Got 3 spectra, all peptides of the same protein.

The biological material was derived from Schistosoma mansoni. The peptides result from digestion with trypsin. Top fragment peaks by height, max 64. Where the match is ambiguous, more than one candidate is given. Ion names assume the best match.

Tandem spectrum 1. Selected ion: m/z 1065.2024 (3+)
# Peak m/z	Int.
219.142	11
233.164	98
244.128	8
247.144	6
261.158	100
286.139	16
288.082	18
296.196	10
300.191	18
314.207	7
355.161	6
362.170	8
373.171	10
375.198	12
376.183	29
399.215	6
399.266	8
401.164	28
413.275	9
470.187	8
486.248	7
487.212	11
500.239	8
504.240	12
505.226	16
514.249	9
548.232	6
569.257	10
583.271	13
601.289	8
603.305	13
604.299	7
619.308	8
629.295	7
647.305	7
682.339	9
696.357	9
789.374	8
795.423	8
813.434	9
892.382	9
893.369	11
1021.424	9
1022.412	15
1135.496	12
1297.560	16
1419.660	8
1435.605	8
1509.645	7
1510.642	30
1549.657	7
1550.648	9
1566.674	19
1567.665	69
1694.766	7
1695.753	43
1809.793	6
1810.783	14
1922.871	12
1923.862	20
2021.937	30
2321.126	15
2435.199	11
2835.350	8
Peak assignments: 375.20 (y4), 504.24 (y5 +E), 603.31 (y6 +V), 892.38 (y8 +C(cam)E), 1021.42 (y9 +E), 1297.56 (y11 +YL), 1509.65 (y13 +PD), 1566.67 (y14 +G), 1694.77 (y15 +K), 1809.79 (y16 +D), 1922.87 (y17 +L), 2021.94 (y18 +V), 2321.13 (y21 +SLV), 261.16 (b2 +IF), 647.31 (b6), 244.13 (y3-NH3), 487.21 (y5-NH3), 1549.66 (y14-NH3), 629.30 (b6-H2O), 233.16 (a2), 619.31 (a6), 247.14 (internal FV), 286.14 (internal DGL), 288.08 (internal DDG), 296.20 (internal LLS-H2O), 300.19 (internal SLV), 314.21 (internal LLS), 362.17 (internal FVD), 401.16 (internal DDGL), 413.28 (internal LSLV), 1550.65 (y14-NH3 iso1), 1923.86 (y17 iso1)
Plausible peptides:
1. IFVDDGLLSLVVLDKGPDYLEC(cam)EVENGGK - very high, 98%

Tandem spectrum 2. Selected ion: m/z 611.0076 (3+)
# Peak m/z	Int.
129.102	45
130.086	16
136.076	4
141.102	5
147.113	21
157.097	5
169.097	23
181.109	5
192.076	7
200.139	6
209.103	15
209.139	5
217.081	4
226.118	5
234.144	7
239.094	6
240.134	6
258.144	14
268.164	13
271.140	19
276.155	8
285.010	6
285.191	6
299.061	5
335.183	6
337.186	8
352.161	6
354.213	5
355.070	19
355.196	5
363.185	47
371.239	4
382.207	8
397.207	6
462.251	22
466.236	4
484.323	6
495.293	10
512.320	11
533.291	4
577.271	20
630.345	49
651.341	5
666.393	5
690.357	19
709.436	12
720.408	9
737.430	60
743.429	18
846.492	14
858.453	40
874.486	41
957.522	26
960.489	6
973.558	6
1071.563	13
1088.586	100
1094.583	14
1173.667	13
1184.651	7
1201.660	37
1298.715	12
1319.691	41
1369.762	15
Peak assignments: 147.11 (y1 +K), 276.16 (y2 +E), 363.19 (y3 +S), 462.25 (y4 +V), 533.29 (y5 +A), 630.35 (y6 +P), 743.43 (y7 +L), 858.45 (y8 +D), 957.52 (y9 +V), 1094.58 (y10 +H), 1319.69 (y13 +PGA), 285.19 (b3 +KGV), 512.32 (b5 +NL), 666.39 (b7 +PG), 737.43 (b8 +A), 874.49 (b9 +H), 973.56 (b10 +V), 1088.59 (b11 +D), 1201.66 (b12 +L), 1298.72 (b13 +P), 1369.76 (b14 +A), 129.10 (y1-H2O), 130.09 (y1-NH3), 258.14 (y2-H2O), 651.34 (y13-H2O++), 169.10 (b2-NH3), 268.16 (b3-NH3), 382.21 (b4-NH3), 495.29 (b5-NH3), 720.41 (b8-NH3), 1071.56 (b11-NH3), 1184.65 (b12-NH3), 484.32 (a5), 709.44 (a8), 846.49 (a9), 1173.67 (a12), 157.10 (internal GV), 181.11 (internal AH-CO), 209.10 (internal AH), 217.08 (internal SE), 226.12 (internal PGA), 271.14 (internal GVN), 352.16 (internal HVD), 355.20 (internal PAVS), 397.21 (internal DLPA), 577.27 (internal PGAHVD)
Plausible peptides:
1. KGVNLPGAHVDLPAVSEK - very high, 99%

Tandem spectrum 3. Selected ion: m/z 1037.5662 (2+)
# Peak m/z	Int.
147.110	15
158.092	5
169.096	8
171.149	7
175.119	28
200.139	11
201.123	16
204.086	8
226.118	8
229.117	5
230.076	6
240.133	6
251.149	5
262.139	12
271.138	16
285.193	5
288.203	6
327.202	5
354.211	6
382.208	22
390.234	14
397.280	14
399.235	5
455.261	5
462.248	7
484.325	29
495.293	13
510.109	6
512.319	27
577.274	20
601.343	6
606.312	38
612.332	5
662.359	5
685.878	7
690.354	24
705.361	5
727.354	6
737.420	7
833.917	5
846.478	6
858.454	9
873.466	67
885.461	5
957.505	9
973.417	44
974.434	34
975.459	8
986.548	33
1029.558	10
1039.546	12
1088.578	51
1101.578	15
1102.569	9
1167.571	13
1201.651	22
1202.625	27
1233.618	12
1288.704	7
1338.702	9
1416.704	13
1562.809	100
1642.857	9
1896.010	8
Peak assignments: 262.14 (y2 +DK), 390.23 (y3 +K), 606.31 (y5 +SE), 873.47 (y8 +PAV), 986.55 (y9 +L), 1101.58 (y10 +D), 1562.81 (y15), 285.19 (b3 +KGV), 399.24 (b4 +N), 512.32 (b5 +L), 737.42 (b8 +PGA), 1088.58 (b11 +HVD), 1201.65 (b12 +L), 601.34 (b12++), 169.10 (b2-NH3), 382.21 (b4-NH3), 495.29 (b5-NH3), 484.33 (a5), 201.12 (internal DL-CO), 226.12 (internal PGA), 229.12 (internal DL), 271.14 (internal GVN), 327.20 (internal VNL), 462.25 (internal PGAHV), 577.27 (internal PGAHVD), 612.33 (internal PAVSEK)
Plausible peptides:
1. KGVNLPGAHVDLPAVSEKDK - very high, 99%

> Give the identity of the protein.
Pyruvate kinase (A0A3Q0KH21).

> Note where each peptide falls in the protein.
IFVDDGLLSLVVLDKGPDYLECEVENGGK (186-214), KGVNLPGAHVDLPAVSEK (219-236), KGVNLPGAHVDLPAVSEKDK (219-238).

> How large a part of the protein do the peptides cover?
They cover 49 of 561 residues (9%).